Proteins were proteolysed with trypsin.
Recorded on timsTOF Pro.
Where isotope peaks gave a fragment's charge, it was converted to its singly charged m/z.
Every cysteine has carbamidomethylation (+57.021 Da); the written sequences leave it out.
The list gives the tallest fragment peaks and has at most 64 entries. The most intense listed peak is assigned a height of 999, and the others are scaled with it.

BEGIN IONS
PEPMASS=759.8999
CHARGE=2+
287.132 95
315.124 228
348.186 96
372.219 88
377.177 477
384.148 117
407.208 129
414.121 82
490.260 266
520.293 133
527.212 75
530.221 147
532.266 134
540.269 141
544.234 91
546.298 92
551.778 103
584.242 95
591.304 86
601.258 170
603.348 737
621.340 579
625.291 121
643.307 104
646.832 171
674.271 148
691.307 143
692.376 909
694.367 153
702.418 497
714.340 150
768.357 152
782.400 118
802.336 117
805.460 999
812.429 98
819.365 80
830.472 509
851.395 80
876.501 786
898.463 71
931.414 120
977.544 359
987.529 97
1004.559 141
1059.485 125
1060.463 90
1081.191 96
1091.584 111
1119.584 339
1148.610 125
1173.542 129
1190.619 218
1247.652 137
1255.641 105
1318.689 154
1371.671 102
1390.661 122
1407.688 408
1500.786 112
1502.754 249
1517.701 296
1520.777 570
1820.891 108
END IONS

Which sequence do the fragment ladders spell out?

The neutral mass is 1517.785 Da for the 2+ precursor at m/z 759.8999.

y-ion ladder, read starting at the C-terminus, from H2O plus a proton (19.018):
y? 407.208: +388.190 = a gap of unknown composition
y? 520.293: +113.085 = L/I
y? 621.340: +101.047 = T
y? 692.376: +71.036 = A
y? 805.460: +113.084 = L/I
y? 876.501: +71.041 = A
y? 1004.559: +128.058 = Q
y? 1119.584: +115.025 = D
y? 1190.619: +71.035 = A
y? 1247.652: +57.033 = G
y? 1318.689: +71.037 = A
MH+ minus the last y ion: 200.10 = perhaps L/I + S, or T + V (order unknown)

The b ions, taken from the N-terminus, build up from a proton (1.007):
b? 643.307: +642.300 = a gap of unknown composition
b? 714.340: +71.033 = A
b? 898.463: +184.123 = perhaps A + L/I (order unknown)

Result: (200.10 Da)AGADQALATL(388.190 Da), incomplete where a mass is shown. Mass does not tell L from I, so L stands for either.

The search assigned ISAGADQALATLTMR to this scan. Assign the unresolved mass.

IS accounts for the 200.10 gap (calc. 200.116).
TMR accounts for the 388.190 gap (calc. 388.189).
The whole peptide comes to 1517.787 Da, against 1517.785 measured.

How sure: 99%
Fragment assignments: 407.21 -> y3, 520.29 -> y4, 621.34 -> y5, 692.38 -> y6, 805.46 -> y7, 876.50 -> y8, 1004.56 -> y9, 1119.58 -> y10, 1190.62 -> y11, 1247.65 -> y12, 1318.69 -> y13, 643.31 -> b7, 714.34 -> b8, 898.46 -> b10, 987.53 -> y9-NH3, 551.78 -> y10-NH3²⁺, 625.29 -> b7-H2O